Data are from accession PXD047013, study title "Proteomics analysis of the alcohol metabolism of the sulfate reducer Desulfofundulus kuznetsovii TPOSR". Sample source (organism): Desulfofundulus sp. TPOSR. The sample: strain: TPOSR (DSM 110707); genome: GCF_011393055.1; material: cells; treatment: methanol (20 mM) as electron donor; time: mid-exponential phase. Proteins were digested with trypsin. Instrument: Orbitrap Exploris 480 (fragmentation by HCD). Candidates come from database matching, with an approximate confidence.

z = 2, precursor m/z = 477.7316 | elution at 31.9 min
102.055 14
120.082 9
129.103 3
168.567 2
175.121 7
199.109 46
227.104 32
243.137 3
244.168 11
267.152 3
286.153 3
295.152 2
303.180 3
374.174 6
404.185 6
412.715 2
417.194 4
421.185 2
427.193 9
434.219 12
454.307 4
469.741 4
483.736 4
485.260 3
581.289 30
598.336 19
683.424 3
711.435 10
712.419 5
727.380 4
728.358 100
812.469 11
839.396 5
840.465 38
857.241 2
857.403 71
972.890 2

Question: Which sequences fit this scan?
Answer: PEFFMQR
P(correct): 99%

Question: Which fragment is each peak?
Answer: 102.06 is immonium E, 120.08 is immonium F, 175.12 is y1, 199.11 is a2, 227.10 is b2, 286.15 is y2-NH3, 303.18 is y2, 374.17 is b3, 417.19 is y3-NH3, 434.22 is y3, 581.29 is y4, 728.36 is y5, 839.40 is y6-H2O, 857.40 is y6